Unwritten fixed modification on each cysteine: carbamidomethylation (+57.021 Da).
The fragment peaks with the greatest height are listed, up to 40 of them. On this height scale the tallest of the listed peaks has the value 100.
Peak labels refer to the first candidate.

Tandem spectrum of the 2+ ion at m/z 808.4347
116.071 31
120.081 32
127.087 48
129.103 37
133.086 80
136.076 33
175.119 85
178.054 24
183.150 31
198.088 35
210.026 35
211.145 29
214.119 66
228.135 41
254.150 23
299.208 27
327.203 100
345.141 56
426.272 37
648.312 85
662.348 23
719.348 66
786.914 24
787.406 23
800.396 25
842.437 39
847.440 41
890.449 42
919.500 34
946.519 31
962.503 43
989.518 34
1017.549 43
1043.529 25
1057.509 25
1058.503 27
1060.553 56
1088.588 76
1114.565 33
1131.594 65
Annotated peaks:
120.08 → imm. F
175.12 → y1
254.15 → b3-H2O
327.20 → LNV internal
648.31 → y6
719.35 → y7
890.45 → y8
989.52 → y9
1043.53 → y10-NH3
1060.55 → y10
1114.57 → y11-NH3
1131.59 → y11
Likeliest peptide: GTLNVAAVK[Carbamyl]APGFGDR
Conf.: tentative, 40%

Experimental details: The biological material was derived from Candidatus Nitrospira inopinata. Proteolysis: trypsin. The peptide ions were fragmented by HCD; the mass spectrometer was Q Exactive HF.